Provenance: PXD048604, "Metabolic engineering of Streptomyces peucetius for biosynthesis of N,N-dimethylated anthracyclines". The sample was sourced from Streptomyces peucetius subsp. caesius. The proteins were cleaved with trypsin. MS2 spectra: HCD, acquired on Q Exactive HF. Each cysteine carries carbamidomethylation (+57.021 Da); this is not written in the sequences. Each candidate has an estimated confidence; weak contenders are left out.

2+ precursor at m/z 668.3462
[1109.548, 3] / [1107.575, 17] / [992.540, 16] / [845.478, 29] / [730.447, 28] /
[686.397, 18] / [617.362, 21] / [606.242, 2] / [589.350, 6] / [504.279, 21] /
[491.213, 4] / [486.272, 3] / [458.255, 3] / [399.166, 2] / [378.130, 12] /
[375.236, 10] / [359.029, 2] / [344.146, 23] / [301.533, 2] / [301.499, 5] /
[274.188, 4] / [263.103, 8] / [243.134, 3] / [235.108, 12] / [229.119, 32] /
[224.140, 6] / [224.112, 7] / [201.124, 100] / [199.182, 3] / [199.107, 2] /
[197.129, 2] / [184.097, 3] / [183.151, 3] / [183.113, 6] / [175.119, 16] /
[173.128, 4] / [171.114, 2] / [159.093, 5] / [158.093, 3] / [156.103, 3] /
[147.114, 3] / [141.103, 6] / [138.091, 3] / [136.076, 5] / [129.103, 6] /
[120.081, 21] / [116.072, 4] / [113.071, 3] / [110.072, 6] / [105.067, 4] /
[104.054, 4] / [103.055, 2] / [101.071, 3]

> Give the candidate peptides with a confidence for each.
DLDFDLIETVR
Est. probability: 99%
Other possibilities: nothing close

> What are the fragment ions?
| m/z | ion |
|---|---|
| 175.12 | y1 +R |
| 274.19 | y2 +V |
| 375.24 | y3 +T |
| 504.28 | y4 +E |
| 617.36 | y5 +I |
| 730.45 | y6 +L |
| 845.48 | y7 +D |
| 992.54 | y8 +F |
| 1107.58 | y9 +D |
| 229.12 | b2 +DL |
| 344.15 | b3 +D |
| 491.21 | b4 +F |
| 606.24 | b5 +D |
| 158.09 | y1-NH3 |
| 486.27 | y4-H2O |
| 201.12 | a2 |
| 235.11 | DF-CO internal |
| 243.13 | IE internal |
| 263.10 | DF internal |
| 378.13 | DFD internal |
| 120.08 | imm(F) |

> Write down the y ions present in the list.
y1, y2, y3, y4, y5, y6, y7, y8 and y9.

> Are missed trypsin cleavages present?
No.

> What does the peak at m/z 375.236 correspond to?
The identity of the m/z 375.236 peak is y3: the last 3 residues (TVR), charge 1+.